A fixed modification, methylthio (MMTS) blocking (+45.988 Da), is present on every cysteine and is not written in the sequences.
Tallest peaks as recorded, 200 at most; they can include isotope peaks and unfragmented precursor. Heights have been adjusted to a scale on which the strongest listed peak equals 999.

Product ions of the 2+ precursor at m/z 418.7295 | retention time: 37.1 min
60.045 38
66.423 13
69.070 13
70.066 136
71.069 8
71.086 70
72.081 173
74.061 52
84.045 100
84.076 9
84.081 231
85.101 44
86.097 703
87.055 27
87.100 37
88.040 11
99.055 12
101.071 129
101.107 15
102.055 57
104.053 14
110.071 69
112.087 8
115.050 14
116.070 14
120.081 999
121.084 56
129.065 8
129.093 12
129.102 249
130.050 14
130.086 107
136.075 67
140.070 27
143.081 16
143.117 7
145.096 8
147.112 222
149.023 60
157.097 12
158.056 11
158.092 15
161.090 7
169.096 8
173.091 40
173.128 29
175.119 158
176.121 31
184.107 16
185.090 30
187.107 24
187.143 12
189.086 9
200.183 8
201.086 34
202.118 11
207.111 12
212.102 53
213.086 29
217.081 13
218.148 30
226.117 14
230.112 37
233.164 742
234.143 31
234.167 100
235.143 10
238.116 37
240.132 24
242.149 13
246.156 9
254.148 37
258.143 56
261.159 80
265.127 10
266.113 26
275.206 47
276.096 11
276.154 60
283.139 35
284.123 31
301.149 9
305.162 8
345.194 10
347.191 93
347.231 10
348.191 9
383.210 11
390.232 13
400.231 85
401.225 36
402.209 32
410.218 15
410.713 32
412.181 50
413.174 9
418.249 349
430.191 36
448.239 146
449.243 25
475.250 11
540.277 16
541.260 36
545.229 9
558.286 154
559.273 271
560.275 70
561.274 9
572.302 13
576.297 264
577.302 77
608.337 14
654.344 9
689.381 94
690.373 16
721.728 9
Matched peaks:
147.112: y1+
276.154: y2+
347.191: y3+
448.239: y4+
576.297: y5+
689.381: y6+
345.194: y6++
261.159: b2+
129.102: y1-H2O+
130.086: y1-NH3+
258.143: y2-H2O+
558.286: y5-H2O+
559.273: y5-NH3+
233.164: a2+
410.218: prec-NH3++
145.096: internal TA-CO
173.091: internal TA
201.086: internal AE
202.118: internal QT-CO
212.102: internal QT-H2O
230.112: internal QT
242.149: internal IQ
283.139: internal QTA-H2O
301.149: internal QTA
430.191: internal QTAE
74.061: imm. T
84.045: imm. E-H2O
84.081: imm. K-NH3
86.097: imm. L/I
101.071: imm. Q
101.107: imm. K
102.055: imm. E
120.081: imm. F
87.100: imm. L/I M+1
121.084: imm. F M+1
234.167: a2+ M+1
348.191: y3+ M+1
449.243: y4+ M+1
560.275: y5-NH3+ M+1
561.274: y5-NH3+ M+2
577.302: y5+ M+1
Matches:
- FIQTAEK, probability 0.99
Calculated mass: 835.4440 Da | Error: +0.6 ppm | Explained intensity: 70% | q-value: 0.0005 | Observed mass: 835.444 Da | Residues whose order the peaks leave open: none

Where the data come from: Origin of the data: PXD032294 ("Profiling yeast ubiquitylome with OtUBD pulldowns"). The sample was taken from Saccharomyces cerevisiae. The study tests an affinity resin built from a high-affinity ubiquitin-binding domain (OtUBD) for enriching ubiquitylated proteins from budding yeast lysates. One experiment compares OtUBD resin with a control resin under native and denaturing lysis. A second compares OtUBD-enriched ubiquitylomes of wild-type yeast with E3 ligase deletion strains (bre1Δ, pib1Δ) by label-free quantitation. Sample conditions: material: whole cell lysate, affinity pulldown eluate; medium: YPD; time: mid-exponential phase. Protein cleavage by trypsin. Instrument: Q Exactive.